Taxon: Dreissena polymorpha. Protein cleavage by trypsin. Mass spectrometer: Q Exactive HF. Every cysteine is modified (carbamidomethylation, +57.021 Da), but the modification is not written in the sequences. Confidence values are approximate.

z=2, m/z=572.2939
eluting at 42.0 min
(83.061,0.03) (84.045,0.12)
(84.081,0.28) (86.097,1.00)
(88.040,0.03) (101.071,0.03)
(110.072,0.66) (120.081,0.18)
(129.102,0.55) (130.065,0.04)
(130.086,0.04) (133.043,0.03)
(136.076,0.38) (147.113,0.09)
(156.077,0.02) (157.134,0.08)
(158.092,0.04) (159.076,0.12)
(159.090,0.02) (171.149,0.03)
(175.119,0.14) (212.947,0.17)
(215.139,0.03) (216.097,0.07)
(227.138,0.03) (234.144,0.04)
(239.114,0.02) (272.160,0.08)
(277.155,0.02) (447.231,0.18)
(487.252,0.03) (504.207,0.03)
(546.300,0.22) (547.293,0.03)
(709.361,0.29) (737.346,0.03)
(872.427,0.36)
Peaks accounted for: 84.05 Q-17 immonium, 86.10 L/I immonium, 101.07 Q immonium, 136.08 Y immonium, 158.09 y1-17, 159.08 b2, 175.12 y1, 216.10 internal SQ, 272.16 b3, 277.16 internal IY, 447.23 y4, 546.30 y5, 709.36 y6, 872.43 y7
Best candidate: TGIYYVSQGR
P(correct): 0.99
Modifications: none | Calculated monoisotopic mass: 1142.5720 Da | Explained intensity: 55% | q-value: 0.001 | Order not fixed by the main ion series: T1-G2, S7-G9